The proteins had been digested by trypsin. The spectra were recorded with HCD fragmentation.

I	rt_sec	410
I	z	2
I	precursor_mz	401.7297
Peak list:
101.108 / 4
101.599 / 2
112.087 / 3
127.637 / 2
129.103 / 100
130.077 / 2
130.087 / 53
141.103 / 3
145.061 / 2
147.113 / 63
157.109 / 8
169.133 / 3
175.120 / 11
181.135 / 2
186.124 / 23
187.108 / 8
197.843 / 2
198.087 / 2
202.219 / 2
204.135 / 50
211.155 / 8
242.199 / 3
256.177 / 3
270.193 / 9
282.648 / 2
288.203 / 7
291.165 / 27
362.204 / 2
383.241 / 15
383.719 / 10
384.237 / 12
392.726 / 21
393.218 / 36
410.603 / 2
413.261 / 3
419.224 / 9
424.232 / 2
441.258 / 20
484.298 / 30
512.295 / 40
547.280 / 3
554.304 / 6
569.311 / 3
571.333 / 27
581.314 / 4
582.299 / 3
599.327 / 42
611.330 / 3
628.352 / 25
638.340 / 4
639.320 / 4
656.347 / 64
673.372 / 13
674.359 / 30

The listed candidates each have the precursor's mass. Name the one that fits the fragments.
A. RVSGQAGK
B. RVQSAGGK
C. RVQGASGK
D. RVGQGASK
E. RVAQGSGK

The answer is C, RVQGASGK. The b and y ion matches total 6 for A, 8 for B, 12 for C, 7 for D and 8 for E.

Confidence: 99%
Fragment assignments: 129.103 -> y_1-H2O+, 656.347 -> b_7+, 147.113 -> y_1+, 130.087 -> y_1-NH3+, 204.135 -> y_2+, 599.327 -> b_6+, 512.295 -> b_5+, 393.218 -> prec-NH3++, 484.298 -> a_5+, 291.165 -> y_3+, 571.333 -> a_6+, 628.352 -> a_7+, 186.124 -> y_2-H2O+, 392.726 -> prec-H2O++, 441.258 -> b_4+, 384.237 -> b_3+, 419.224 -> y_5+, 187.108 -> y_2-NH3+, 101.108 -> imm(K), 639.320 -> b_7-NH3+, 581.314 -> b_6-H2O+, 638.340 -> b_7-H2O+, 112.087 -> imm(R-NH3), 582.299 -> b_6-NH3+, 256.177 -> b_2+, 547.280 -> y_6+, 413.261 -> a_4+, 145.061 -> internal SG, 362.204 -> y_4+, 424.232 -> b_4-NH3+